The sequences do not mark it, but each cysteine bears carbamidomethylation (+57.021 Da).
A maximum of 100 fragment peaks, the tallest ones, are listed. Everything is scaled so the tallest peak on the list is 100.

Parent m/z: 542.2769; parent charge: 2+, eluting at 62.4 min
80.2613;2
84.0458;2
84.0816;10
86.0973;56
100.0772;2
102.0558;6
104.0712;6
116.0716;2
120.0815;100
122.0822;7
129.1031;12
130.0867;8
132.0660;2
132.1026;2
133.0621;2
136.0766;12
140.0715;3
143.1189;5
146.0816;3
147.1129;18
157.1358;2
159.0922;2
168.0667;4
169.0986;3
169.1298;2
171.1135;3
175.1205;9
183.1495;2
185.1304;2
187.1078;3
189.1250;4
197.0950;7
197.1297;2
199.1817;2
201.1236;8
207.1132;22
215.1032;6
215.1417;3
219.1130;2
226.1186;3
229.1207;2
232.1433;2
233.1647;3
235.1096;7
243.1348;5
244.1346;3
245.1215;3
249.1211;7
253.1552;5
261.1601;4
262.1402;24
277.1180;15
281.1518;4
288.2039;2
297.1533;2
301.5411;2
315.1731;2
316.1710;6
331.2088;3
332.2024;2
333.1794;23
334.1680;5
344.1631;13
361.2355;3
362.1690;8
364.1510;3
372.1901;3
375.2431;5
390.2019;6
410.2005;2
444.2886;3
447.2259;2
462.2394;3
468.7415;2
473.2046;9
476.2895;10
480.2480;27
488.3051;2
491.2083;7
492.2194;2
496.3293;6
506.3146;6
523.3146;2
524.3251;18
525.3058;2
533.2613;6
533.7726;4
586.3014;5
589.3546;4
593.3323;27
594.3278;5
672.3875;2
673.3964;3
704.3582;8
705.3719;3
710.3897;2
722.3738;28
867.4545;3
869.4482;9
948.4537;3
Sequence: (+27.99)-VSFELFADK
Reliability: probable
Alternative assignments: none found
Chemical formula: C51H74N10O16
Mass error: +10.0 ppm
Cleavages seen: 7 of 8
Species: Homo sapiens
Residues whose order the peaks leave open: V1-S2
Fragment annotation: 120.0815 [imm. F], 86.0973 [imm. L/I], 722.3738 [y6], 593.3323 [y5], 480.2480 [y4], 262.1402 [y2], 333.1794 [y3], 207.1132 [internal SF-CO], 147.1129 [y1], 277.1180 [internal FE], 344.1631 [b3-H2O], 129.1031 [y1-H2O], 84.0816 [imm. K-NH3], 473.2046 [b4-H2O], 869.4482 [y7], 362.1690 [b3], 130.0867 [y1-NH3], 704.3582 [y6-H2O], 197.0950 [b2-H2O], 491.2083 [b4], 235.1096 [internal SF], 215.1032 [b2], 390.2019 [internal FEL], 102.0558 [imm. E], 533.2613 [p-H2O 2+], 243.1348 [internal EL], 261.1601 [internal LF], 364.1510 [internal SFE], 372.1901 [internal FEL-H2O], 233.1647 [internal LF-CO], 215.1417 [internal EL-CO], 187.1078 [a2], 462.2394 [y4-H2O], 84.0458 [imm. E-H2O], 100.0772 [a1], 447.2259 [internal LFAD], 219.1130 [internal FA]

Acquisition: Species: Homo sapiens. Experimental condition: material: kidney biopsy, formalin-fixed paraffin-embedded; clinical group: focal segmental glomerulosclerosis (children). Proteins were subjected to digestion with trypsin. The instrument was Q Exactive HF, and the fragmentation method was HCD.